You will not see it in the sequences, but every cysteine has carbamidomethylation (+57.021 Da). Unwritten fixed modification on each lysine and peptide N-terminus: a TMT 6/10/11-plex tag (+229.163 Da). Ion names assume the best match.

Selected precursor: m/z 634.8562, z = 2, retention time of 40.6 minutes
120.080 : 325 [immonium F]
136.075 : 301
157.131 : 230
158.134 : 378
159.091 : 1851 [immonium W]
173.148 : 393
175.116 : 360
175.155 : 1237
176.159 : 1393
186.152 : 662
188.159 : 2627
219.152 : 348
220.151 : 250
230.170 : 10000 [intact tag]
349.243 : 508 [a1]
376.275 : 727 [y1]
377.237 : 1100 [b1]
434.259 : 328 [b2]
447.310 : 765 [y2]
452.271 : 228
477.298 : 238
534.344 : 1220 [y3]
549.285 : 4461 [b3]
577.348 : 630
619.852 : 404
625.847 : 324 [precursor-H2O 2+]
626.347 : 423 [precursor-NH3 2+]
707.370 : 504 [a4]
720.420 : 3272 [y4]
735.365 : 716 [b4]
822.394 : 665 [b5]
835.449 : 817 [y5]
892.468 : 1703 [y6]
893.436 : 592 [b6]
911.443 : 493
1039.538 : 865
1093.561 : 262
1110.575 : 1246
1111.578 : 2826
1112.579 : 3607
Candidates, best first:
1) FGDWSAK, probability 99%
Modifications: only the fixed ones; Calculated monoisotopic mass: 1267.6967 Da; Mass error: +0.9 ppm; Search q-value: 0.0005; Protein: Obg-like ATPase 1 (HaLaN_17366, A0A699ZNF0); Protein positions: 156-162; Measured neutral mass: 1267.698 Da

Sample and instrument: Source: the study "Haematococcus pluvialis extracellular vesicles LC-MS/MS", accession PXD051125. The study profiles the proteins of extracellular vesicles isolated from the culture medium of the microalga Haematococcus pluvialis at three growth stages (green vegetative motile, green nonmotile, red nonmotile cyst), grown under high light and sodium acetate stress. Two biological replicates per stage were TMT-labelled, pooled, and fractionated by HPLC before LC-MS/MS. Recorded for this sample: organism: Haematococcus pluvialis; material: extracellular vesicles from culture medium; treatment: high light (350 µmol/m2/s) and sodium acetate (45 mM) stress; extract: exosome protein extraction kit, tryptic peptides; method: TMT labelling, HPLC fractionation, LC-MS/MS. The proteins underwent trypsin digestion.